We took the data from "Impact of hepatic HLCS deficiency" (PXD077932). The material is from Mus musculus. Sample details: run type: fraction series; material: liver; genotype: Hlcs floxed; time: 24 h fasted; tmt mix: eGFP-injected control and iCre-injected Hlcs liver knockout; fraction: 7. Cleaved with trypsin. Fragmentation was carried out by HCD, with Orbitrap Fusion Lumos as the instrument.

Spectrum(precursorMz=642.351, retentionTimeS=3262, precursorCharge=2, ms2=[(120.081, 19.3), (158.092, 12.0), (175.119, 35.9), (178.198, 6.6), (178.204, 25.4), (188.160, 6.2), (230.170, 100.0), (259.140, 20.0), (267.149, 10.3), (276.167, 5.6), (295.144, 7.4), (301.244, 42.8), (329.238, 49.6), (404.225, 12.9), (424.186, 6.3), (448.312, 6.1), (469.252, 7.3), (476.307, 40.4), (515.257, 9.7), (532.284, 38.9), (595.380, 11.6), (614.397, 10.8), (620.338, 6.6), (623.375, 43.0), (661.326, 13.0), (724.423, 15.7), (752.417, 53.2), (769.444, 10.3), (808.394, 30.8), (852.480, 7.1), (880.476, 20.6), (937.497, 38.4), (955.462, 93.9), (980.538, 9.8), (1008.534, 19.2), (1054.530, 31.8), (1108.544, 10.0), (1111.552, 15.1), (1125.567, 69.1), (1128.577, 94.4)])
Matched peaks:
y1+ 175.12
y2+ 276.17
y4+ 404.23
y5+ 532.28
y6+ 661.33
y7+ 808.39
y8+ 955.46
b1+ 329.24
b2+ 476.31
b3+ 623.38
b4+ 752.42
b5+ 880.48
b6+ 937.50
b7+ 1008.53
y1-NH3+ 158.09
y2-NH3+ 259.14
y5-NH3+ 515.26
a1+ 301.24
a2+ 448.31
a3+ 595.38
a4+ 724.42
a5+ 852.48
a7+ 980.54
FF-CO internal 267.15
FF internal 295.14
FFE internal 424.19
imm(F) 120.08
intact tag 230.17
Sequence: [TMT6plex]-VFFEQGATR
Conf.: 0.99
Close rivals: n/a
PTMs: a TMT 6/10/11-plex tag on the N-terminus | Calculated monoisotopic mass: 1282.6873 Da | Bond coverage: 8 of 8 | From protein: Ceruloplasmin (Cp, Q61147) | Neutral mass: 1282.687 Da | Residues whose order the peaks leave open: none